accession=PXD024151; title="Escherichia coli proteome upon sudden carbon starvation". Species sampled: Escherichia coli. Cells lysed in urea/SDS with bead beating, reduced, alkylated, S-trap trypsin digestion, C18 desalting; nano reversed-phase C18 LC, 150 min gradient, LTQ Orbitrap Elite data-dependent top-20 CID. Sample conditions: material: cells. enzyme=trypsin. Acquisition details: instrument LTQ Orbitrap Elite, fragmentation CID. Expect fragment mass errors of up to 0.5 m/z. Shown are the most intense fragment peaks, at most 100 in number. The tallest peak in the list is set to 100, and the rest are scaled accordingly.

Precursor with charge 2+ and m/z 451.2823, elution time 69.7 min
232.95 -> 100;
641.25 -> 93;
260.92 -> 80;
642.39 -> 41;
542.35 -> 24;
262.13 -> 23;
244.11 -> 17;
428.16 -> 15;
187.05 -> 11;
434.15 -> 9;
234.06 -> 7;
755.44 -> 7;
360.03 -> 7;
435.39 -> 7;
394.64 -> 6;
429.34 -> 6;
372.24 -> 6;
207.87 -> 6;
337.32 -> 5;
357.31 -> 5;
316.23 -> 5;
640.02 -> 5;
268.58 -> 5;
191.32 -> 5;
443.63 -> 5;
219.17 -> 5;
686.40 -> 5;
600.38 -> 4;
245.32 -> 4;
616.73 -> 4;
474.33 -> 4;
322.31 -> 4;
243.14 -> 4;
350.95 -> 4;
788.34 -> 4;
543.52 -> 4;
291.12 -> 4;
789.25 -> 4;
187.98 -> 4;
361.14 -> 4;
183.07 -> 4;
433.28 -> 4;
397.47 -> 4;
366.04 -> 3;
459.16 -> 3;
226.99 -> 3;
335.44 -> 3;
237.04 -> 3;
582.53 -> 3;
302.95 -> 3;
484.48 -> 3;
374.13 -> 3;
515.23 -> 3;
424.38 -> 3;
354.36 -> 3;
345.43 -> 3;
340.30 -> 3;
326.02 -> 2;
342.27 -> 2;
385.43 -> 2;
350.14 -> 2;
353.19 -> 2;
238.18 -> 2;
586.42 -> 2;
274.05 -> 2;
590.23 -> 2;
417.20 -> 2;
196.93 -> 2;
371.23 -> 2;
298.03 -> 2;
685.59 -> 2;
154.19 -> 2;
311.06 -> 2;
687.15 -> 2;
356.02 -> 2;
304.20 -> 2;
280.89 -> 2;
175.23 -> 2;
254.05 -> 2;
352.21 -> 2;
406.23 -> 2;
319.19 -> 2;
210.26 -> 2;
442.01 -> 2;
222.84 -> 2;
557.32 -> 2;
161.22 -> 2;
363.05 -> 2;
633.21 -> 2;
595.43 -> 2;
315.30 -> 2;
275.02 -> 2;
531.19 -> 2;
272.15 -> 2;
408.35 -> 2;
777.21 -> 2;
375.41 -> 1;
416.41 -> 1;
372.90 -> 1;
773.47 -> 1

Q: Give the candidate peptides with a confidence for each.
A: IFVNPAIK, 99%

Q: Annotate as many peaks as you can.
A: a2 at 232.95 | b2-NH3 at 244.11 | b2 at 260.92 | b3 at 360.03 | y4 at 428.16 | y4 isotope at 429.34 | y5 at 542.35 | y5 isotope at 543.52 | y6 at 641.25 | y6 isotope at 642.39 | b7 at 755.44 | y7 at 788.34

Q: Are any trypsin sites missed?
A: None present.

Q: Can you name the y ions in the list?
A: y4, y5, y6 and y7.

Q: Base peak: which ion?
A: The ion observed at m/z 232.95 is a2. It represents the first 2 residues (IF), charge 1+, minus CO.